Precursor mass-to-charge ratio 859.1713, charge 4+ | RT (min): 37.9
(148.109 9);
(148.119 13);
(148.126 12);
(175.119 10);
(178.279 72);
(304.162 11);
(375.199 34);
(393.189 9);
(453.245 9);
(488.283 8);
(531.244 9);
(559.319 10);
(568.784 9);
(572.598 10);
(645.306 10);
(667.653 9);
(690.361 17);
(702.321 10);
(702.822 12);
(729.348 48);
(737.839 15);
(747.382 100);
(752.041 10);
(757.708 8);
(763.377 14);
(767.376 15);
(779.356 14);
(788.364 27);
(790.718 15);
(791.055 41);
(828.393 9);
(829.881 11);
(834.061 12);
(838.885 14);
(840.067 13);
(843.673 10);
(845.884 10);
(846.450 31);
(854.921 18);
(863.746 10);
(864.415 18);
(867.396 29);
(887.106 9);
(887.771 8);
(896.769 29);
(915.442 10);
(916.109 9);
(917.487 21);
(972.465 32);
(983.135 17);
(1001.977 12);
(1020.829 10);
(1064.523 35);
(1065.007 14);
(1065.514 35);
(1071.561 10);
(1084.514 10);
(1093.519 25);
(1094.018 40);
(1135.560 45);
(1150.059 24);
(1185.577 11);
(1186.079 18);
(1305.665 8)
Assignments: 175.119 [y1], 304.162 [y2], 375.199 [y3], 393.189 [b4], 453.245 [int(PLGQG)], 488.283 [y4], 531.244 [b10^2+], 559.319 [y5], 667.653 [b21^3+], 690.361 [y6], 702.321 [b14^2+], 702.822 [b14^2+ M+1], 729.348 [b23^3+], 737.839 [b15^2+], 747.382 [y7], 779.356 [b16-H2O^2+], 788.364 [b16^2+], 790.718 [b25^3+], 791.055 [b25^3+ M+1], 829.881 [b17-H2O^2+], 838.885 [b17^2+], 846.450 [y8], 854.921 [precursor-NH3^4+], 867.396 [b18^2+], 915.442 [b29^3+], 917.487 [y9], 972.465 [b20^2+], 1064.523 [y10], 1065.007 [b22^2+], 1065.514 [b22^2+ M+1], 1071.561 [y11-CH4SO], 1084.514 [b23-H2O^2+], 1093.519 [b23^2+], 1094.018 [b23^2+ M+1], 1135.560 [y11], 1150.059 [b24^2+], 1185.577 [b25^2+], 1186.079 [b25^2+ M+1], 1305.665 [y13]
Potential peptides: {"TPGHPEFGHTAGVDATTGPLGQGIAM(ox)AVGMAIAER": 0.99}
Modifications: oxidation on M26 | Formula: C147H233N43O48S2 | Backbone bonds with an ion: 22 of 34 | Protein match: Transketolase (tkt, P45694) | Protein's organism: Bacillus subtilis

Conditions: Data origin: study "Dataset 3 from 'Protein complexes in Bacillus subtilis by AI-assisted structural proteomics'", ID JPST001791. Taxonomy: Bacillus subtilis subsp. subtilis str. 168. Sample details: strain: 168; material: cells, soluble proteome; treatment: in-cell crosslinking with DSSO; extract: crosslinked peptides enriched by cation exchange and size exclusion chromatography. Digestion enzyme: trypsin. Data acquired on Orbitrap Fusion Lumos.